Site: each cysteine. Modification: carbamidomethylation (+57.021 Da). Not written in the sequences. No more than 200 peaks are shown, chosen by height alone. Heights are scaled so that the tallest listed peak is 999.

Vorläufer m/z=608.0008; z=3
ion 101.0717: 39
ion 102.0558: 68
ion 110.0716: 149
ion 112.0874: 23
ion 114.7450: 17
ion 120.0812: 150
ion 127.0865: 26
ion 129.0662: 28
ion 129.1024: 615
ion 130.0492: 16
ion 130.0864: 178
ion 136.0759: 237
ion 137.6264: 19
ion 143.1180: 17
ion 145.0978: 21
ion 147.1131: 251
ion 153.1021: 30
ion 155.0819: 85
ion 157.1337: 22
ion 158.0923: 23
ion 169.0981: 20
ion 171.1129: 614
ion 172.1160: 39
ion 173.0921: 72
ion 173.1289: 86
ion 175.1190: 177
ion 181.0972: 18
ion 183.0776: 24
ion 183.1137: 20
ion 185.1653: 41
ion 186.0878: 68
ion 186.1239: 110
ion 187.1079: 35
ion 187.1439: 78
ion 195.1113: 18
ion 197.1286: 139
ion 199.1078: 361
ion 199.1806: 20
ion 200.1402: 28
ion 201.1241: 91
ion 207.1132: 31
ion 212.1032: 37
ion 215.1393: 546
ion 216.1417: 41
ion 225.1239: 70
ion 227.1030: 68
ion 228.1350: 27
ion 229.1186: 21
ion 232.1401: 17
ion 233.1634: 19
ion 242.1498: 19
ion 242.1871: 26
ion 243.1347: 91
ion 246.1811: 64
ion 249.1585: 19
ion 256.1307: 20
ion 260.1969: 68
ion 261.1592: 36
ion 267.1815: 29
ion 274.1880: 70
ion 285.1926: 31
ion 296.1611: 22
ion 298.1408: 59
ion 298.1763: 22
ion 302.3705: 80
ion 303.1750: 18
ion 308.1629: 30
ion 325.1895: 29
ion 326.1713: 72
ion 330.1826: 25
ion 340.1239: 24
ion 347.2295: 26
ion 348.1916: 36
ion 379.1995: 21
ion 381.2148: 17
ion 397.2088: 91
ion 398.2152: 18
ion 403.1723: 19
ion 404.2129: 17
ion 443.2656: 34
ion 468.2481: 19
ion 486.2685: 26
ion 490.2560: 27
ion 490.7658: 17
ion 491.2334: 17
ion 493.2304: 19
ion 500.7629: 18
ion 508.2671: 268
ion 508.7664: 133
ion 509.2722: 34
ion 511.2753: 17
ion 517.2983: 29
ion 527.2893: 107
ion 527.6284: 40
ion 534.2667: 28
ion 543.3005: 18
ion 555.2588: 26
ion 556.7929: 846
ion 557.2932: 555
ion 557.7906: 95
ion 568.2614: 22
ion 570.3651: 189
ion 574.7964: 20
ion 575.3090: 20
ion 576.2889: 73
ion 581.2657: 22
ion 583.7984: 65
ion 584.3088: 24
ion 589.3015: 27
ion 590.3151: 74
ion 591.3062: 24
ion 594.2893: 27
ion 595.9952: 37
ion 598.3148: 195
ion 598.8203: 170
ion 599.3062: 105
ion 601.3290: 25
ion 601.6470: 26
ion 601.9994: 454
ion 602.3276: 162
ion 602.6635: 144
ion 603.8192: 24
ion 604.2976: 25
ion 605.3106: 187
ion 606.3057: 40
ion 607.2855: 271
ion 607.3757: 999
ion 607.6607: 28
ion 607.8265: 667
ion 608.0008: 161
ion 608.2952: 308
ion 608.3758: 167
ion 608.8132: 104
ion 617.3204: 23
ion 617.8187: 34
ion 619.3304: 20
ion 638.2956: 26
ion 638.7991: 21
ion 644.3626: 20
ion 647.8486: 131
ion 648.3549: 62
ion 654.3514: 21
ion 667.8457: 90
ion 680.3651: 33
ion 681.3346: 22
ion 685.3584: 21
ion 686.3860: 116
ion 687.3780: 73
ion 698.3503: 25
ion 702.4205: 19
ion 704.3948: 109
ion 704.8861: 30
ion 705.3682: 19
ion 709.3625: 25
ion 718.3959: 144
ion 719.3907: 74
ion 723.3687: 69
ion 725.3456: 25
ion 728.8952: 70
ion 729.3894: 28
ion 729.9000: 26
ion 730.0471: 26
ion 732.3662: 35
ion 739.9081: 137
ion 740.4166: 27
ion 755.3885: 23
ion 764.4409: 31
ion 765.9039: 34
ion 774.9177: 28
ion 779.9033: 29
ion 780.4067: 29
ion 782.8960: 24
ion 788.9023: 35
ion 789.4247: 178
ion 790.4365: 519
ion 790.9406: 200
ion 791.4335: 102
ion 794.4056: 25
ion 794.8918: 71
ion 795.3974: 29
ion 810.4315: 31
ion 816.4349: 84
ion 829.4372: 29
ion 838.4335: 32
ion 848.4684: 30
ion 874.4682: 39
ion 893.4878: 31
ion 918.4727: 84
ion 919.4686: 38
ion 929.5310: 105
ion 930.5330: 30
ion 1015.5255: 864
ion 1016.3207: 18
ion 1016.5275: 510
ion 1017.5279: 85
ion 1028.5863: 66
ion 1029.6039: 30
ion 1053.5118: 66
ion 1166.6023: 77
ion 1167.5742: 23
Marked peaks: y1 147.11, y2 246.18, y5 570.37, y7 764.44, y8 893.49, y9 1053.51, y10 1166.60, y10^2+ 583.80, y11^2+ 647.85, y12^2+ 704.39, y13^2+ 739.91, y14^2+ 790.44, y14^3+ 527.29, b2 243.13, b8 929.53, b13^2+ 732.37, b14^2+ 788.90, b15^2+ 838.43, y1-H2O 129.10, y1-NH3 130.09, y10-H2O^2+ 574.80, b2-H2O 225.12, b3-H2O 326.17, b4-H2O 397.21, b11-H2O^2+ 617.82, b13-H2O^2+ 723.37, b14-H2O^2+ 779.90, b15-H2O^2+ 829.44, a1 102.06, a2 215.14, p-H2O^3+ 602.00, p^3+ 608.00, internal PNI 325.19, H immonium 110.07, a2 isotope 216.14, b4-H2O isotope 398.22, y14^3+ isotope 527.63, y11^2+ isotope 648.35, y13^2+ isotope 740.42, b14-H2O^2+ isotope 780.41, y14^2+ isotope 790.94, b8 isotope 930.53
Candidate: EITALKLCEGHPNIVK (confident)
Modifications: only the fixed ones
Elemental formula: C80H136N22O24S
Mass error: -0.7 ppm
Backbone bonds with an ion: 12 of 15
Observed mass: 1820.981 Da

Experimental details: The sample material stems from Homo sapiens. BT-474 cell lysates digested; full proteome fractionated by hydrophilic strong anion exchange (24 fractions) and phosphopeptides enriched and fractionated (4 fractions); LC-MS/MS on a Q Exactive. The sample: material: cultured breast cancer cells. Protease: trypsin. Peptide fragmentation: HCD.